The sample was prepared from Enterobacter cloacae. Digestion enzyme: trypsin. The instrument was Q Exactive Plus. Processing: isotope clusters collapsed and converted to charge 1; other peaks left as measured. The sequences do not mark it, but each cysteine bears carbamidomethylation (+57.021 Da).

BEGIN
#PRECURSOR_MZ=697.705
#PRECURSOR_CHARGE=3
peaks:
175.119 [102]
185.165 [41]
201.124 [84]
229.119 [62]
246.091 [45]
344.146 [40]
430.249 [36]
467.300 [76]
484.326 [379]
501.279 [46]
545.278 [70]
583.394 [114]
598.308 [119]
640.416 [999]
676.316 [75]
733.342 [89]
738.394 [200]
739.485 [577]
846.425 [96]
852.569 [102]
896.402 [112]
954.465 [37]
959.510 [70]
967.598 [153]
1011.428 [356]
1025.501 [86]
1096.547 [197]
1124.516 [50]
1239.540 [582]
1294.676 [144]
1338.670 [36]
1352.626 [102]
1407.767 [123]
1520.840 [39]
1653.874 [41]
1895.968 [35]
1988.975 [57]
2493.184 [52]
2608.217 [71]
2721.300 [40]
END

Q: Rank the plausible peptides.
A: KMVADMGYDIDIVGVPIVR
P(correct): 99%
Alternatives: nothing close

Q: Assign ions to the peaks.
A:
m/z 175.119: y1
m/z 201.124: internal DI-CO
m/z 229.119: internal DI
m/z 344.146: internal DID
m/z 430.249: b4
m/z 467.300: y4-NH3
m/z 484.326: y4
m/z 545.278: b5
m/z 583.394: y5
m/z 640.416: y6
m/z 676.316: b6
m/z 733.342: b7
m/z 739.485: y7
m/z 852.569: y8
m/z 896.402: b8
m/z 967.598: y9
m/z 1011.428: b9
m/z 1124.516: b10
m/z 1239.540: b11
m/z 1352.626: b12